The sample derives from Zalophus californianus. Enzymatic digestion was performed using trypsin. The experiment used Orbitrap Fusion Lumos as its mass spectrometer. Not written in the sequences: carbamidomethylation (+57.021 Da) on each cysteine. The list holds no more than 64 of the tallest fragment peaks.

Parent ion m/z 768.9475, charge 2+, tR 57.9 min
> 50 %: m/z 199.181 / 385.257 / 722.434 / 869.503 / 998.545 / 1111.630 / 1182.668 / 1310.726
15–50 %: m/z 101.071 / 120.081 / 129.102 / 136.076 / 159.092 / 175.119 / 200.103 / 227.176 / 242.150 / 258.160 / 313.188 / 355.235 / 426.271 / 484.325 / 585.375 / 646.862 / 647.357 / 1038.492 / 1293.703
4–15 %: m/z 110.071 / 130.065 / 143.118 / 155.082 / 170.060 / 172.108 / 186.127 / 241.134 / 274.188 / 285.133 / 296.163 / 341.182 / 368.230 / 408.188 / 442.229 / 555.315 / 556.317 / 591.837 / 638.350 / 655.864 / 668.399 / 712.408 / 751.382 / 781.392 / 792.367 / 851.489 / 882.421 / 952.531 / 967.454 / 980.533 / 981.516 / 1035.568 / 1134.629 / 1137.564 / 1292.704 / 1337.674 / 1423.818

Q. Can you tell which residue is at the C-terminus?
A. Arginine, i.e. R.

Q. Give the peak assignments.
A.
175.119: y1
385.257: y3
484.325: y4
585.375: y5
722.434: y6
869.503: y7
998.545: y8
1111.630: y9
556.317: y9++
1182.668: y10
591.837: y10++
1310.726: y11
655.864: y11++
1423.818: y12
712.408: y12++
227.176: b2
355.235: b3
426.271: b4
668.399: b6
952.531: b8
368.230: y3-NH3
851.489: y7-H2O
980.533: y8-H2O
981.516: y8-NH3
1292.704: y11-H2O
1293.703: y11-NH3
646.862: y11-H2O++
647.357: y11-NH3++
1035.568: b9-H2O
1134.629: b10-H2O
199.181: a2
172.108: int QA-CO
200.103: int QA
242.150: int LQ
285.133: int FH
313.188: int LQA
442.229: int QALE
101.071: Imm-Q
110.071: Imm-H
120.081: Imm-F

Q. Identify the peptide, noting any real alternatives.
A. ILQALEFHTVPLR, 99%

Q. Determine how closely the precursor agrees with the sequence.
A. The m/z should be 768.9485 in theory, so the error is -1.3 ppm.

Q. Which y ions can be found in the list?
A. y1, y3, y4, y5, y6, y7, y8, y9, y10, y11 and y12.

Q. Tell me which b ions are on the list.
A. b2, b3, b4, b6 and b8.

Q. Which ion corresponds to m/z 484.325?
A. The ion y4 accounts for m/z 484.325: the last 4 residues (VPLR), charge 1+.